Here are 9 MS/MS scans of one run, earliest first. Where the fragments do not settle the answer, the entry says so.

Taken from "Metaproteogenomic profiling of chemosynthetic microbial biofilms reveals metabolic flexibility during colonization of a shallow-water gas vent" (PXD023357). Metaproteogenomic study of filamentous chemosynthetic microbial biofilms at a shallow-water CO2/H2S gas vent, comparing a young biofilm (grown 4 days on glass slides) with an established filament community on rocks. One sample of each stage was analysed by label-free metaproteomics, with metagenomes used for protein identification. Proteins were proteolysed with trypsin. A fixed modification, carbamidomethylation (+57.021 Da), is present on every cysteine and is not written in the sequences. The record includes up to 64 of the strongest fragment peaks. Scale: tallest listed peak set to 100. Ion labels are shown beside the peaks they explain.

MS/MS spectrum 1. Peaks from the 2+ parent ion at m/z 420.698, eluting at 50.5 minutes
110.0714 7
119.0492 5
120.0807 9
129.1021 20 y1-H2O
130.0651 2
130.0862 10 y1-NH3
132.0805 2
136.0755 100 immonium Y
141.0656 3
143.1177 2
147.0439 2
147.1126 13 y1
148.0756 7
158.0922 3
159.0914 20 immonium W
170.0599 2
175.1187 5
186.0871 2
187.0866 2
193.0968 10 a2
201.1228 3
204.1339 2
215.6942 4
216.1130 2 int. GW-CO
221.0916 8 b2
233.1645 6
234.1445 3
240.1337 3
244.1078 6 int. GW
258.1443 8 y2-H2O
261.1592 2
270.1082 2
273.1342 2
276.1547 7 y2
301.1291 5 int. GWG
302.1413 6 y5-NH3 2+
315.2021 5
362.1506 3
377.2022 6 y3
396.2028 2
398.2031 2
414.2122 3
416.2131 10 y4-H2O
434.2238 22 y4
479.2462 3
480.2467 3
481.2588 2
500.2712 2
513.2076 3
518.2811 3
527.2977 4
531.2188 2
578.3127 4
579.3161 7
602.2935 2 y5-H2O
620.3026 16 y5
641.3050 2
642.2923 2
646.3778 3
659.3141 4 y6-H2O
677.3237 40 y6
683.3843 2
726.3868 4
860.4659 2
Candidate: YGWGTEK
Match probability: 95%
Chemical formula: C39H53N9O12; Bond coverage: 6 of 6

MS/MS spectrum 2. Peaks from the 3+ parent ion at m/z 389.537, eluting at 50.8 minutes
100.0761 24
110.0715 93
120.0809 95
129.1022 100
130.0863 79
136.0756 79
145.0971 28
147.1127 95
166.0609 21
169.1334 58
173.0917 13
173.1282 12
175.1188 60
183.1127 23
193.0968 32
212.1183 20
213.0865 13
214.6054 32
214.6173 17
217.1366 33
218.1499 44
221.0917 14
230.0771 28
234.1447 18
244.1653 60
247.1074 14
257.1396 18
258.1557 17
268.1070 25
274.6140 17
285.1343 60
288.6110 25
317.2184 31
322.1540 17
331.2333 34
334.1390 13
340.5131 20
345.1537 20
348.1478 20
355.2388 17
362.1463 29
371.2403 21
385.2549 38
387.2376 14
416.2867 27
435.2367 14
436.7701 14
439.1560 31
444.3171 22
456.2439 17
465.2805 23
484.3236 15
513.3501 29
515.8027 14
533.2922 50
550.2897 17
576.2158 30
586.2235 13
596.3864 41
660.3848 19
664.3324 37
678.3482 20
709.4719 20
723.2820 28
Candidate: unknown

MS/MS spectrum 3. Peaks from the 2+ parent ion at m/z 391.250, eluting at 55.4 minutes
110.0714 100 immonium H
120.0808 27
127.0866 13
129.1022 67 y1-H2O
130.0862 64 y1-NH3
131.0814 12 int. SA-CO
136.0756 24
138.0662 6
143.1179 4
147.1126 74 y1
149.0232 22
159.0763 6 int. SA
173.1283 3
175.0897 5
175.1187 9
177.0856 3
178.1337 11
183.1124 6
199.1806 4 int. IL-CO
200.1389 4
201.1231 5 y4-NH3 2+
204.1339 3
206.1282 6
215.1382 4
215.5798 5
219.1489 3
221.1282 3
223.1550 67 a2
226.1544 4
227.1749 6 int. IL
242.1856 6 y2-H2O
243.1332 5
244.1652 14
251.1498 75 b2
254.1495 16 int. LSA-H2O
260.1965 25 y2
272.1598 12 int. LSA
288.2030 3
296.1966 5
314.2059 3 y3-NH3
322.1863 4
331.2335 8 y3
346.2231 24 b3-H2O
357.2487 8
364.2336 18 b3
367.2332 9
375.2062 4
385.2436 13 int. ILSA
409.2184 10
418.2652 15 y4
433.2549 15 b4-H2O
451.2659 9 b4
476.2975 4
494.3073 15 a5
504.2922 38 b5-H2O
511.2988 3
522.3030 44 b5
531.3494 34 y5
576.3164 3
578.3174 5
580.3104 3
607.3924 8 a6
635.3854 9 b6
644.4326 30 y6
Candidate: HILSALK
Match probability: 45%
Other contenders: HILSAIK (confidence 45%)
Leucine and isoleucine cannot be told apart here.

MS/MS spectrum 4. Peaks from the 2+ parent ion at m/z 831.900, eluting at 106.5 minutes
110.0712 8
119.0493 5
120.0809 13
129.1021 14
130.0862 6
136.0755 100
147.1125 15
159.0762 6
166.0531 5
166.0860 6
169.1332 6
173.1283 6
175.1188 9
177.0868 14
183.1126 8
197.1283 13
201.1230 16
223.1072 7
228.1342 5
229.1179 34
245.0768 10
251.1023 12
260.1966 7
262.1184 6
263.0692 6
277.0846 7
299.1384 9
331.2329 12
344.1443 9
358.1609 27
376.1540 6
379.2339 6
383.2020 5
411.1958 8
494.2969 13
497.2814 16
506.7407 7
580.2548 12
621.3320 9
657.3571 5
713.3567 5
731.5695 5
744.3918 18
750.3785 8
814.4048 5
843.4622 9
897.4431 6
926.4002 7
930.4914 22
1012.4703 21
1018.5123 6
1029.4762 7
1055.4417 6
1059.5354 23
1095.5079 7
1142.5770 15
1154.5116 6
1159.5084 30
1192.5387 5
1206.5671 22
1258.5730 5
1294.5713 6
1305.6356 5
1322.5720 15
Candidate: unassigned

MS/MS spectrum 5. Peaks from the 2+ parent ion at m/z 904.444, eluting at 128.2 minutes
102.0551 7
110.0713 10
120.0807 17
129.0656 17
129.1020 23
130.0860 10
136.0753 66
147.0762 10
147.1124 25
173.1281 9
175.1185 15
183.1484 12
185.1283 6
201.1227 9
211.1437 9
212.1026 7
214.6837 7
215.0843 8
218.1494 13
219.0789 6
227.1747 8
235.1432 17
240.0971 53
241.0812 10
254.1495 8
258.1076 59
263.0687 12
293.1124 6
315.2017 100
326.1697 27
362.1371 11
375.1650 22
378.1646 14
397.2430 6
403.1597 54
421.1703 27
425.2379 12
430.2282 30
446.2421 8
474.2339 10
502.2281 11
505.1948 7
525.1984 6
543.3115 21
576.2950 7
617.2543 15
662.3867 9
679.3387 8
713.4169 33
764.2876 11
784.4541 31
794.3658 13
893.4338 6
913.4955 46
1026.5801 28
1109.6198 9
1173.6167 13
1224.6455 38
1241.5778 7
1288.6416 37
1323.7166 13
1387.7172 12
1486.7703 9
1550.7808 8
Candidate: no confident match

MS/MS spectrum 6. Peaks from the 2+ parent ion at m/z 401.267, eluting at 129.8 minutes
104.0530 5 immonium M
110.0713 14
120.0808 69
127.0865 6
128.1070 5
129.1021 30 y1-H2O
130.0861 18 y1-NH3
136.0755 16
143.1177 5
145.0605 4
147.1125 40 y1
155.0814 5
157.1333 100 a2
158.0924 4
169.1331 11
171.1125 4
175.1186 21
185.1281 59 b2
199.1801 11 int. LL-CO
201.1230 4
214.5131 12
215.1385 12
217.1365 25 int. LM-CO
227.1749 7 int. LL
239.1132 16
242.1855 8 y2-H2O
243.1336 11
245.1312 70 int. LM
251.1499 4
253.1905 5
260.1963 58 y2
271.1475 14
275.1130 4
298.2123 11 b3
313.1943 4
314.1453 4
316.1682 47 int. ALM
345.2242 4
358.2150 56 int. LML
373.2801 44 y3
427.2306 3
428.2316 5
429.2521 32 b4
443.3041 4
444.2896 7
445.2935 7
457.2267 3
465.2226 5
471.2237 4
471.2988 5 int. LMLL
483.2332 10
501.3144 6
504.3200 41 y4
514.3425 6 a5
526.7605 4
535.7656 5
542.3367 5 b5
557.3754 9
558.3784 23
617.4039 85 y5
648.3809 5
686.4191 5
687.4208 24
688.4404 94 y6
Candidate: LALMLLK
Match probability: 95%
Chemical formula: C38H72N8O8S; Bond coverage: 6 of 6

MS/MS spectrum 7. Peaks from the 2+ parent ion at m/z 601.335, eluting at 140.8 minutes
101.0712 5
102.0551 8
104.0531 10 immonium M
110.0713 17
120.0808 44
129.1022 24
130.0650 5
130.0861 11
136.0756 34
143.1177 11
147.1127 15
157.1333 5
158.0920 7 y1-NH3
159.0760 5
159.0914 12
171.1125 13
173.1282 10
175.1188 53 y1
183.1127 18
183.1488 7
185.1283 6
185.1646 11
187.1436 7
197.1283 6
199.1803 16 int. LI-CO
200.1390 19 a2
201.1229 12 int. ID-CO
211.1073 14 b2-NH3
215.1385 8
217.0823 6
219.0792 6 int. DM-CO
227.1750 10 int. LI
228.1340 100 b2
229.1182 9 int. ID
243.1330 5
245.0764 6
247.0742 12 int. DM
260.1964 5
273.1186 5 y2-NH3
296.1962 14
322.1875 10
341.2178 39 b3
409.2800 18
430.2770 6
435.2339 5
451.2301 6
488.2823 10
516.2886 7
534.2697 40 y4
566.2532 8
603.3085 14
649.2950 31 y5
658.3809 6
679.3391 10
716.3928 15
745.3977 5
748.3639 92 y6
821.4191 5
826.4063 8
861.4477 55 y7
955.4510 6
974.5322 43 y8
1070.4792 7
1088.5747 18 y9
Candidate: INLIVDMIDR
Match probability: 99%
Chemical formula: C52H92N14O16S; Bond coverage: 7 of 9

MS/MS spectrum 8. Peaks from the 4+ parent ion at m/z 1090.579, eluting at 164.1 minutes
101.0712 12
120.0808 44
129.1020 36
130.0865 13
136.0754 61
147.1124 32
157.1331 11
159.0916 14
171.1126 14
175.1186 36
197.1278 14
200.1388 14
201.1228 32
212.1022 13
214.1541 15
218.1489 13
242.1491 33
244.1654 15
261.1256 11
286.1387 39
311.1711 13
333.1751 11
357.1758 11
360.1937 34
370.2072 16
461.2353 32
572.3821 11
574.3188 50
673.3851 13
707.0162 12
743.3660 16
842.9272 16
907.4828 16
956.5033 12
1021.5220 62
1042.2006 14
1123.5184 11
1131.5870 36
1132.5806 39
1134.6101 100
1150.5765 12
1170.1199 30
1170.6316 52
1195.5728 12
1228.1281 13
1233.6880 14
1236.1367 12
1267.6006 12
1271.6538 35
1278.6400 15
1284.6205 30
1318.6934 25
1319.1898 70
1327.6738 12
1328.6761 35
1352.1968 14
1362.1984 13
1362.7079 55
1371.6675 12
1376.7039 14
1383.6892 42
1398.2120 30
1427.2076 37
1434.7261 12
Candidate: unassigned

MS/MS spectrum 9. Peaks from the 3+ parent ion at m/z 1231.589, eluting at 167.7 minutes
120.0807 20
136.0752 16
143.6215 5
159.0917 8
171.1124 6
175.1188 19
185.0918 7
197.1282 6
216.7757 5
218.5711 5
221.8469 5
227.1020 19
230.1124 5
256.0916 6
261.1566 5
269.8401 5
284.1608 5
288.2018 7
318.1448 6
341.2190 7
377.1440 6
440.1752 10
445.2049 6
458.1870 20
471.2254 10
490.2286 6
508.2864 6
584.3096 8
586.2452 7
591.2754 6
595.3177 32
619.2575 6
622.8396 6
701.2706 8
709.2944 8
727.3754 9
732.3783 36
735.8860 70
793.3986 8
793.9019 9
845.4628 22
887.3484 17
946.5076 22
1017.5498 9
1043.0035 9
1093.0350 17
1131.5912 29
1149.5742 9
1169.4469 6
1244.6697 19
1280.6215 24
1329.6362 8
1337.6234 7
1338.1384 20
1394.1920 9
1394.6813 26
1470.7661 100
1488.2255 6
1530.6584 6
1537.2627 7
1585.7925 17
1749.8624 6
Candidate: unassigned